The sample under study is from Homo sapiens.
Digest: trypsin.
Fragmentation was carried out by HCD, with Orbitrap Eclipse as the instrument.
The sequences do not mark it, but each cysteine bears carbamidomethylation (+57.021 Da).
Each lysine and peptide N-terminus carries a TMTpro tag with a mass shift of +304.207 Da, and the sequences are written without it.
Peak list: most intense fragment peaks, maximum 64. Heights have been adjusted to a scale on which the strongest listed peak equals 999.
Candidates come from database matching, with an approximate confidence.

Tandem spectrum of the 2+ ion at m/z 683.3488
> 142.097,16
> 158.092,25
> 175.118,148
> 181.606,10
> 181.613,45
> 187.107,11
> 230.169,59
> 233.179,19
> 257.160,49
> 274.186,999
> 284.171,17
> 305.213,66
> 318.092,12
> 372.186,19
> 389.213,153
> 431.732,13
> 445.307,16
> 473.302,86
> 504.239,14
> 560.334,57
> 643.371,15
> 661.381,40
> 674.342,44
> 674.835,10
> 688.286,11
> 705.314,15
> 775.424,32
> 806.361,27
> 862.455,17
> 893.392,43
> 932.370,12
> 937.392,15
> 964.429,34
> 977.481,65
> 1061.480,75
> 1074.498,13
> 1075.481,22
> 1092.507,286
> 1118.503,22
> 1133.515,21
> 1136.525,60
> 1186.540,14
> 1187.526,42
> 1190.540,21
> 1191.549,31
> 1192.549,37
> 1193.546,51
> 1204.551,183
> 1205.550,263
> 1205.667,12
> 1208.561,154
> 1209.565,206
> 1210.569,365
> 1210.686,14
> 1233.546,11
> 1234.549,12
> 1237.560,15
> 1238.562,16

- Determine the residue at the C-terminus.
  R = arginine.

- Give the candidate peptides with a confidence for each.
  PASTNSDDVR - confident

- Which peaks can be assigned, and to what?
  [(158.092, "y1-NH3"), (175.118, "y1"), (257.160, "y2-NH3"), (274.186, "y2"), (305.213, "tag ion"), (318.092, "internal SDD"), (372.186, "y3-NH3"), (389.213, "y3"), (445.307, "a2"), (473.302, "b2"), (504.239, "y4"), (560.334, "b3"), (643.371, "b4-H2O"), (661.381, "b4"), (674.342, "prec-H2O++"), (674.835, "prec-NH3++"), (688.286, "y6-NH3"), (705.314, "y6"), (775.424, "b5"), (806.361, "y7"), (862.455, "b6"), (893.392, "y8"), (964.429, "y9"), (977.481, "b7"), (1074.498, "b8-H2O"), (1075.481, "b8-NH3"), (1092.507, "b8")]

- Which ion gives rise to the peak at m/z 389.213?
  m/z 389.213 is labelled y3, which refers to the last 3 residues (DVR), charge 1+.